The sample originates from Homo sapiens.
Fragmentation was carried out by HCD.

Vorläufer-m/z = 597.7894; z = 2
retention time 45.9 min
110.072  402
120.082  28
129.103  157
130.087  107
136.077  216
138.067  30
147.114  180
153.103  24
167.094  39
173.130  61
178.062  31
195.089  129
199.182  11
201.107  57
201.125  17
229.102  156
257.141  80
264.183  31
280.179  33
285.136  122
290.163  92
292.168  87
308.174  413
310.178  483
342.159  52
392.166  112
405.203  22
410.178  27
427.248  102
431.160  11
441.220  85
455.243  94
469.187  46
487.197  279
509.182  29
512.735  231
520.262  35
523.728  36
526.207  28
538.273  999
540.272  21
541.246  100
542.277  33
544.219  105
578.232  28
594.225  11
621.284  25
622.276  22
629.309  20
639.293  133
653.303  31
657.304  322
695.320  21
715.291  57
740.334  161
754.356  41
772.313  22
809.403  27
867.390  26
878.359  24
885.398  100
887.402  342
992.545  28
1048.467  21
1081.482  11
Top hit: LGHFSDPMYK (99%)
Modified residues: none; Elemental formula: C55H79N13O15S; Share of listed intensity explained: 89%; Bonds covered: 9 of 9; From protein: Thrombospondin-2 (THBS2, P35442); Residues: 668-677; Measured neutral mass: 1193.564 Da
Peak labels:
147.114  y1+
310.178  y2+
441.220  y3+
538.273  y4+
653.303  y5+
740.334  y6+
887.402  y7+
512.735  y8++
1081.482  y9+
541.246  y9++
308.174  b3+
455.243  b4+
542.277  b5+
657.304  b6+
754.356  b7+
885.398  b8+
1048.467  b9+
129.103  y1-H2O+
130.087  y1-NH3+
292.168  y2-H2O+
520.262  y4-H2O+
153.103  b2-H2O+
290.163  b3-H2O+
639.293  b6-H2O+
867.390  b8-H2O+
280.179  a3+
427.248  a4+
629.309  a6+
167.094  GH-CO internal
195.089  GH internal
201.107  PM-CO internal
229.102  PM internal
257.141  HF-CO internal
285.136  HF internal
342.159  GHF internal
392.166  PMY internal
431.160  SDPM internal
487.197  HFSD internal
110.072  immonium H
120.082  immonium F
136.077  immonium Y